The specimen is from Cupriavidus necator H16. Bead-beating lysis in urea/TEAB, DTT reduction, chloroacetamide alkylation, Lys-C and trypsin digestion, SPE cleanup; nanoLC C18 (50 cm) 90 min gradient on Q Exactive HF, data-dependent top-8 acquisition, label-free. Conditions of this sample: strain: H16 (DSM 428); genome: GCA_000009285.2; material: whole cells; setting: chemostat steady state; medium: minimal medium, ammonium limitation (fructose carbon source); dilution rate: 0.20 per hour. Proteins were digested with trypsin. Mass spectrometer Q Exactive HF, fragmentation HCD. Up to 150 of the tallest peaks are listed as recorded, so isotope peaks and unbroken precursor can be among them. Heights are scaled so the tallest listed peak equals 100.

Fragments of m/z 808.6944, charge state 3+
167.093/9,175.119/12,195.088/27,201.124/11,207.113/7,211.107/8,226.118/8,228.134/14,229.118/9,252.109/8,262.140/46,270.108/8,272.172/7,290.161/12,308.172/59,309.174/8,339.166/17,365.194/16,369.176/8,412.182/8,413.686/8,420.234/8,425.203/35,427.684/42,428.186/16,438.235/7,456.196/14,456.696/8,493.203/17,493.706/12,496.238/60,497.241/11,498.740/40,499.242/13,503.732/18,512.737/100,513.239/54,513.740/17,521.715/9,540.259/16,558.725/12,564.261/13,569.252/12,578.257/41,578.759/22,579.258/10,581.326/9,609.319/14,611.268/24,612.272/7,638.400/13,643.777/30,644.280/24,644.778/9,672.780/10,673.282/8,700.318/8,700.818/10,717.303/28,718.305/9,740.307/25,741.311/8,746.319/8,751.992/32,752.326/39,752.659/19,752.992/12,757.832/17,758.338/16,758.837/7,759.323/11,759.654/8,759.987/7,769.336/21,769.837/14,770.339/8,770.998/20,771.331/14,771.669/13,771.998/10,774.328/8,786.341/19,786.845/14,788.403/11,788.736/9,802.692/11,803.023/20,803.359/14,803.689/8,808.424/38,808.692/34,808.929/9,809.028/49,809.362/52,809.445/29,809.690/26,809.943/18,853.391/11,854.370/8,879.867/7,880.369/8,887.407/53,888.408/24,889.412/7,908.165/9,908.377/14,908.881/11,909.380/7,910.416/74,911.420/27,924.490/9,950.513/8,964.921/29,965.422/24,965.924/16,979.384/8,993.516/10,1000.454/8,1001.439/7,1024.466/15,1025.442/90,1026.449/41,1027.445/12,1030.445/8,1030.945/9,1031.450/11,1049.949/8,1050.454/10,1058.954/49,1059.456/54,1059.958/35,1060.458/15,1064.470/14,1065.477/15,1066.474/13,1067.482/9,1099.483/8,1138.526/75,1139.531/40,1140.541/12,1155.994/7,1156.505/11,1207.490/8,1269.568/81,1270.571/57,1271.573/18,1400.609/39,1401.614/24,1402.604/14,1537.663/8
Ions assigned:
m/z 262.140: y2+
m/z 425.203: y3+
m/z 611.268: y5+
m/z 740.307: y6+
m/z 853.391: y7+
m/z 910.416: y8+
m/z 1025.442: y9+
m/z 1138.526: y10+
m/z 1269.568: y11+
m/z 1400.609: y12+
m/z 1537.663: y13+
m/z 769.336: y13++
m/z 908.377: y15++
m/z 1030.445: y17++
m/z 1058.954: y18++
m/z 751.992: y19+++
m/z 1155.994: y20++
m/z 770.998: y20+++
m/z 308.172: b3+
m/z 365.194: b4+
m/z 496.238: b5+
m/z 609.319: b6+
m/z 887.407: b8+
m/z 1024.466: b9+
m/z 512.737: b9++
m/z 578.257: b10++
m/z 643.777: b11++
m/z 700.318: b12++
m/z 757.832: b13++
m/z 786.341: b14++
m/z 964.921: b17++
m/z 1049.949: y18-H2O++
m/z 290.161: b3-H2O+
m/z 503.732: b9-H2O++
m/z 569.252: b10-H2O++
m/z 581.326: a6+
m/z 802.692: p-H2O+++
m/z 803.023: p-NH3+++
m/z 808.692: p+++
m/z 167.093: int GH-CO
m/z 195.088: int GH
m/z 201.124: int LD-CO
m/z 229.118: int LD
m/z 252.109: int GHG
m/z 309.174: b3+ isotope
m/z 497.241: b5+ isotope
m/z 513.239: b9++ isotope
m/z 513.740: b9++ 2nd isotope
m/z 578.759: b10++ isotope
m/z 579.258: b10++ 2nd isotope
m/z 612.272: y5+ isotope
m/z 644.280: b11++ isotope
m/z 644.778: b11++ 2nd isotope
m/z 700.818: b12++ isotope
m/z 741.311: y6+ isotope
m/z 752.326: y19+++ isotope
m/z 752.659: y19+++ 2nd isotope
m/z 752.992: y19+++ 3rd isotope
m/z 758.338: b13++ isotope
m/z 758.837: b13++ 2nd isotope
m/z 769.837: y13++ isotope
m/z 770.339: y13++ 2nd isotope
m/z 771.331: y20+++ isotope
m/z 771.669: y20+++ 2nd isotope
m/z 771.998: y20+++ 3rd isotope
m/z 786.845: b14++ isotope
m/z 803.359: p-NH3+++ isotope
m/z 803.689: p-NH3+++ 2nd isotope
m/z 809.028: p+++ isotope
m/z 809.362: p+++ 2nd isotope
m/z 809.690: p+++ 3rd isotope
m/z 888.408: b8+ isotope
m/z 889.412: b8+ 2nd isotope
m/z 908.881: y15++ isotope
m/z 909.380: y15++ 2nd isotope
m/z 911.420: y8+ isotope
m/z 965.422: b17++ isotope
m/z 965.924: b17++ 2nd isotope
m/z 1026.449: y9+ isotope
m/z 1027.445: y9+ 2nd isotope
m/z 1030.945: y17++ isotope
m/z 1031.450: y17++ 2nd isotope
m/z 1050.454: y18-H2O++ isotope
m/z 1059.456: y18++ isotope
m/z 1059.958: y18++ 2nd isotope
m/z 1060.458: y18++ 3rd isotope
m/z 1139.531: y10+ isotope
m/z 1140.541: y10+ 2nd isotope
m/z 1156.505: y20++ isotope
m/z 1270.571: y11+ isotope
m/z 1271.573: y11+ 2nd isotope
m/z 1401.614: y12+ isotope
Peptide call: IGHGMIYDHMMLDGLEDAYDK, confident
Mods: none
Monoisotopic mass: 2423.0596 Da
Explained intensity: 76%
Cleavages seen: 18 of 20
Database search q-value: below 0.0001
Species: Cupriavidus necator
Precursor neutral mass: 2423.061 Da
Order not shown by the fragments: Y7-D8, D20-K21